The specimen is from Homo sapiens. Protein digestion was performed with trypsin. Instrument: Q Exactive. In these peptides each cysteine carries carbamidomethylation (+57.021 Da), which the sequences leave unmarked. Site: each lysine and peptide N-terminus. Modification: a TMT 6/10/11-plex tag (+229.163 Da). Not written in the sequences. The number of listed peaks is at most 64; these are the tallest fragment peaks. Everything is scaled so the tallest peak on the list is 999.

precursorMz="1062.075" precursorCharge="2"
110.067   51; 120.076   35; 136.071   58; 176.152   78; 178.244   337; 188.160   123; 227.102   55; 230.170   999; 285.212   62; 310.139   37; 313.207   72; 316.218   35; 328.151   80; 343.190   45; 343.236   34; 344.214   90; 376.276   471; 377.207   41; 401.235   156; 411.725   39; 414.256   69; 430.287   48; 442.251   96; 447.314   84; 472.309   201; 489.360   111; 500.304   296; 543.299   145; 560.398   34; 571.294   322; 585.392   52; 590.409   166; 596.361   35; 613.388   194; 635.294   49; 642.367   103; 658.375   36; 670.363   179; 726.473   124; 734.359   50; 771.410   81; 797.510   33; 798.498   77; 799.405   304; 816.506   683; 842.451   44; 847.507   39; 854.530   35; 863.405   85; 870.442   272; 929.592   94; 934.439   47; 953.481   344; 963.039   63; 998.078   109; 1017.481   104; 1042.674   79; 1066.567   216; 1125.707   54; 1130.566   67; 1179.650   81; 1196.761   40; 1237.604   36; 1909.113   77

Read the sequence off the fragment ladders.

The neutral mass of the precursor (m/z 1062.075, 2+) is 2122.135 Da.

y ladder, read from the C-terminal end, beginning with water plus a proton (19.018):
y1 376.276: +357.258 = K(+229.16)
y2 489.360: +113.084 = L/I
y3 590.409: +101.049 = T
y5 816.506: +226.097 = a gap that may be E + P (this step gives no order)
y6 929.592: +113.086 = L/I
y7 1042.674: +113.082 = L/I
From: last y ion; to: whole peptide (MH+); difference: 1080.47 = a gap (residues unknown)

b series, N-terminal end first, starting from the mass of a proton (1.007):
b1 377.207: +376.200 = M(+15.99) with the terminal +229.16
b3 635.294: +258.087 = possibly E + E
b4 734.359: +99.065 = V
b5 863.405: +129.046 = E
b6 934.439: +71.034 = A

Between the cleavages of b 934.439 and y 1042.674, by the precursor mass: 147.04 = M(+15.99)

Reading, N- to C-terminus: M(ox)[258.087 Da]VEAM(ox)LL[226.097 Da]TLK (unresolved stretches are given as masses). Read L as L or I.

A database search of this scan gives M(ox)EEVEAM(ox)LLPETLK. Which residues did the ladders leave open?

258.087 Da is EE, whose residues add up to 258.085.
226.097 Da is PE, whose residues add up to 226.095.
Its calculated mass is 2122.131 Da, and the precursor gives 2122.135.

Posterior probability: 0.99
Identified fragments: {"whole tag": 230.17, "y5": 816.51, "y1": 376.28, "b3-CH4SO": 571.29, "b5-CH4SO": 799.41, "b6-CH4SO": 870.44, "b4-CH4SO": 670.36, "y3": 590.41, "y2": 489.36, "b7-CH4SO": 1017.48, "b2-CH4SO": 442.25, "y6": 929.59, "b5": 863.41, "int. PET": 328.15, "y7": 1042.67, "y5-H2O": 798.50, "b8-CH4SO": 1130.57, "y8-CH4SO": 1125.71, "b4": 734.36, "b3": 635.29, "b6": 934.44, "b1": 377.21, "int. PET-H2O": 310.14}